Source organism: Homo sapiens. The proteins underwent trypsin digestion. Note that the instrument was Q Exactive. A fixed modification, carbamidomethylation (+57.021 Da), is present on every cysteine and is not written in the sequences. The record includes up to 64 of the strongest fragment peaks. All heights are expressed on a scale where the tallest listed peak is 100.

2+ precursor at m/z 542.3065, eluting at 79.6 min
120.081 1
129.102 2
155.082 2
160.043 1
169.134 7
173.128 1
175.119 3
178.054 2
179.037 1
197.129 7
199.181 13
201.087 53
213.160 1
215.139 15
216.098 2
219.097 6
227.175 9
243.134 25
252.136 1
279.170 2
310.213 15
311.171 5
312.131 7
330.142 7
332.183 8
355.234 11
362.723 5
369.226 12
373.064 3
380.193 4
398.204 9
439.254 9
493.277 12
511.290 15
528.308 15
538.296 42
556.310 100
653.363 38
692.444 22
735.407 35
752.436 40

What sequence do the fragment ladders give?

The precursor at m/z 542.3065, charge 2+, has a neutral mass of 1082.598 Da.

y series, C-terminal residue first, counted from water plus a proton (19.018):
y2 219.097: +200.079 = a gap that fits A + E (order open)
y3 332.183: +113.086 = L/I
y5 528.308: +196.125 = a gap that fits P + V (order open)
Last y ion to MH+: 555.30 = an unresolved gap

b series, read from the N-terminus, beginning at a proton (1.007):
b2 227.175: +226.168 = a mass that would fit L/I + L/I
b3 355.234: +128.059 = Q
b5 556.310: +201.076 = a gap that fits N + S (order open)
b6 653.363: +97.053 = P
b7 752.436: +99.073 = V
Delta mass, final b ion to full peptide (MH+ minus water): 313.16 = an unresolved gap

So far the sequence reads [226.168]Q[201.076]PVL[200.079], with masses in place of the unread parts. L stands for leucine or isoleucine, which have the same mass.

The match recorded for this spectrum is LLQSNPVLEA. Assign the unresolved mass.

- LL: calculated 226.168, observed 226.168
- SN: calculated 201.075, observed 201.076
- EA: calculated 200.080, observed 200.079
Its calculated mass is 1082.597 Da, and the precursor gives 1082.598.

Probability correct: 99%
Identified fragments: internal-PV-CO 169.134, internal-PV 197.129, a2 199.181, y2-H2O 201.087, internal-VL 213.160, internal-LE-CO 215.139, internal-QS 216.098, y2 219.097, b2 227.175, internal-LE 243.134, internal-PVL 310.213, internal-NPV 311.171, internal-QSN-H2O 312.131, internal-QSN 330.142, y3 332.183, b3 355.234, internal-SNPV 398.204, internal-PVLE 439.254, y5 528.308, b5-H2O 538.296, b5 556.310, b6 653.363, b7-NH3 735.407, b7 752.436